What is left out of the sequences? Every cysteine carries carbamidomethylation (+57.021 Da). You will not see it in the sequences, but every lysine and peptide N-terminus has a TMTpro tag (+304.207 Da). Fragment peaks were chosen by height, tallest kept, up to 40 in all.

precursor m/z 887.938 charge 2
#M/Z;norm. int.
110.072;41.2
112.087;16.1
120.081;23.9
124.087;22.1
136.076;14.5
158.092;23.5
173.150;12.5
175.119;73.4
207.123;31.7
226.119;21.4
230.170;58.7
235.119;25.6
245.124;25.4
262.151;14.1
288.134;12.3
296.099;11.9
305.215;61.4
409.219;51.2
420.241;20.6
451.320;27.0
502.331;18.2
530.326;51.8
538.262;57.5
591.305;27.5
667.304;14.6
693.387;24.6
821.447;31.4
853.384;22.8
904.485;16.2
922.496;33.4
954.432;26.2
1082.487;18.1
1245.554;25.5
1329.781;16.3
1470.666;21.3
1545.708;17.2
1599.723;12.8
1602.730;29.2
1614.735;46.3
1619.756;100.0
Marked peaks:
m/z 175.119: y1
m/z 305.215: intact tag
m/z 538.262: y4
m/z 530.326: b2
m/z 409.219: y3
m/z 922.496: b5
m/z 821.447: b4
m/z 954.432: y7
m/z 1245.554: y9
m/z 245.124: y2-NH3
m/z 693.387: b3
m/z 120.081: F immonium
m/z 158.092: y1-NH3
m/z 853.384: y6
m/z 502.331: a2
m/z 1082.487: y8
m/z 904.485: b5-H2O
m/z 112.087: R-NH3 immonium
m/z 667.304: y5
m/z 136.076: Y immonium
m/z 262.151: y2
m/z 288.134: internal TW
Proposed peptide: PQYQTWEEFSR (0.99)
Modifications: only the fixed ones; Formula: C75[13C]7H116N18[15N]2O24; Calculated mass: 1773.8647 Da; Intensity explained: 55%; Bonds covered: 9 of 10; Protein: Signal recognition particle 9 kDa protein (SRP9, P49458); Taxon: Homo sapiens; Residues whose order the peaks leave open: P1-Q2

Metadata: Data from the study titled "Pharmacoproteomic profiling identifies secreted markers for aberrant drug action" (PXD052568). Organism: Homo sapiens. Secretome or cell samples prepared by SP3 with trypsin/LysC digestion, TMT or TMTpro labelling, and high-pH reversed-phase fractionation. Nano-LC C18 (50 cm) separation, data-dependent HCD on Q Exactive or Orbitrap Fusion Lumos. Sample details: strain: HepaRG. Proteins were cut into peptides with trypsin.